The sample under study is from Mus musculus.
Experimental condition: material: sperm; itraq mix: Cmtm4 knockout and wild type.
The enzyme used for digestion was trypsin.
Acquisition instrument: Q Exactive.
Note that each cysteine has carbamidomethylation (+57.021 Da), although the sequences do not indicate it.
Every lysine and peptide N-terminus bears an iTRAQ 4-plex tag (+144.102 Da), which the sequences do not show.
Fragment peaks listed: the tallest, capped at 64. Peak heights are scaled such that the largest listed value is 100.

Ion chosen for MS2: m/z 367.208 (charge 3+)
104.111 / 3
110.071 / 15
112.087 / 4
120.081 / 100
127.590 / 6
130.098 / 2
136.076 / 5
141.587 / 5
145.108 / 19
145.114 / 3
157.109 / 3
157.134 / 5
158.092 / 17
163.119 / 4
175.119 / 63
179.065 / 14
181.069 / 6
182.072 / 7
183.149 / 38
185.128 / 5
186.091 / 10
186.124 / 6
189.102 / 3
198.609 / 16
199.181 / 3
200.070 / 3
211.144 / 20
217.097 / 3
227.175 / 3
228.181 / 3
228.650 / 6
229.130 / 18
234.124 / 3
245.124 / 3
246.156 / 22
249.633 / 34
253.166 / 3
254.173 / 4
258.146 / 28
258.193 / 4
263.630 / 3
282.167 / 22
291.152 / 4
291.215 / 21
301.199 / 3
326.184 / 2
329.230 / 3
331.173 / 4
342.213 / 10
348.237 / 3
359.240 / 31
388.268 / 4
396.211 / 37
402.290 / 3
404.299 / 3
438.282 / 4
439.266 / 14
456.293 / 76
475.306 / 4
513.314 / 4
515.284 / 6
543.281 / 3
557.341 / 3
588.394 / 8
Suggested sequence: HNFTPLAR
Conf.: firm, 99%
Cleavages seen: 7 of 7 | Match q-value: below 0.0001 | Protein match: 3-ketoacyl-CoA thiolase, mitochondrial (Acaa2, Q8BWT1)
Peak identities: 175.119 (y1) | 246.156 (y2) | 359.240 (y3) | 456.293 (y4) | 228.650 (y4(2+)) | 557.341 (y5) | 282.167 (b1) | 141.587 (b1(2+)) | 396.211 (b2) | 198.609 (b2(2+)) | 543.281 (b3) | 157.109 (y1-18) | 158.092 (y1-17) | 229.130 (y2-17) | 342.213 (y3-17) | 438.282 (y4-18) | 439.266 (y4-17) | 263.630 (b3-17(2+)) | 254.173 (a1) | 515.284 (a3) | 157.134 (LA-28 internal) | 183.149 (PL-28 internal) | 185.128 (LA internal) | 211.144 (PL internal) | 110.071 (H immonium) | 112.087 (R-17 immonium) | 120.081 (F immonium) | 145.108 (intact tag)